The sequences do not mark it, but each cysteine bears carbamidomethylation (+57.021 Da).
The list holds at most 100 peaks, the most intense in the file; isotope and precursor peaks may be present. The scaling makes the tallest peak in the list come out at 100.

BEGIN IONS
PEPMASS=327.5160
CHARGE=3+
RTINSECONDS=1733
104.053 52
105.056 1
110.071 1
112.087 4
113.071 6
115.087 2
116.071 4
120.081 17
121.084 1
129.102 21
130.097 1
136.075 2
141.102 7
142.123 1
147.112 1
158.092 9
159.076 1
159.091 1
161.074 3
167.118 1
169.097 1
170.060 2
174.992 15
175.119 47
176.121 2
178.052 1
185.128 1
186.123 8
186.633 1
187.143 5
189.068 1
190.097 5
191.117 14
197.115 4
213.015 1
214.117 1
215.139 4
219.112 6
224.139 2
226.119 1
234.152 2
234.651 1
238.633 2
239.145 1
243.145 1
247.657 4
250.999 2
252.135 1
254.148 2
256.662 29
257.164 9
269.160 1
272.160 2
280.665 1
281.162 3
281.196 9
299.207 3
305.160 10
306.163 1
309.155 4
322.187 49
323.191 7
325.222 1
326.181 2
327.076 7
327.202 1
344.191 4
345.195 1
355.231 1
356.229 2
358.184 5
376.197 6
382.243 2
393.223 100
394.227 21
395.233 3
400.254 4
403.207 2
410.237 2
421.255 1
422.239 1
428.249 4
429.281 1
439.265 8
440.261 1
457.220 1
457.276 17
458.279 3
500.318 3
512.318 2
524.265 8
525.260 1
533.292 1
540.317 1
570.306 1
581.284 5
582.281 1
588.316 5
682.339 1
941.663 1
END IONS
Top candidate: GKLTGMAFR (99%)
Modified residues: none
Molecular formula: C43H73N13O11S
Theoretical neutral mass: 979.5273 Da
Residues the ladder does not order: G1-K2
Annotation: imm(M) = 104.053 | imm(M) 13C = 105.056 | imm(R-NH3) = 112.087 | imm(F) = 120.081 | imm(F) 13C = 121.084 | b3-H2O++ = 141.102 | y1-NH3+ = 158.092 | int. TG = 159.076 | int. GM-CO = 161.074 | b2-NH3+ = 169.097 | y1+ = 175.119 | y1+ 13C = 176.121 | b2+ = 186.123 | int. LT-CO = 187.143 | int. GM = 189.068 | int. AF-CO = 191.117 | y3++ = 197.115 | int. LT = 215.139 | int. AF = 219.112 | int. LTG-H2O = 254.148 | int. LTG = 272.160 | b3-H2O+ = 281.196 | b3+ = 299.207 | y2-NH3+ = 305.160 | y2-NH3+ 13C = 306.163 | y2+ = 322.187 | y2+ 13C = 323.191 | y3-NH3+ = 376.197 | b4-H2O+ = 382.243 | y3+ = 393.223 | y3+ 13C = 394.227 | y3+ 13C2 = 395.233 | b4+ = 400.254 | a5+ = 429.281 | b5-H2O+ = 439.265 | b5+ = 457.276 | b5+ 13C = 458.279 | y4+ = 524.265 | b6-H2O+ = 570.306 | y5+ = 581.284 | b6+ = 588.316 | y6+ = 682.339

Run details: Source organism: Homo sapiens. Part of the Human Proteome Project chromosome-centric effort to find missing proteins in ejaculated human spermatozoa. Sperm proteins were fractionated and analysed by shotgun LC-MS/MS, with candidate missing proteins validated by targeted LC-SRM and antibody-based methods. Conditions of this sample: material: ejaculated spermatozoa. How were the ions fragmented? By HCD.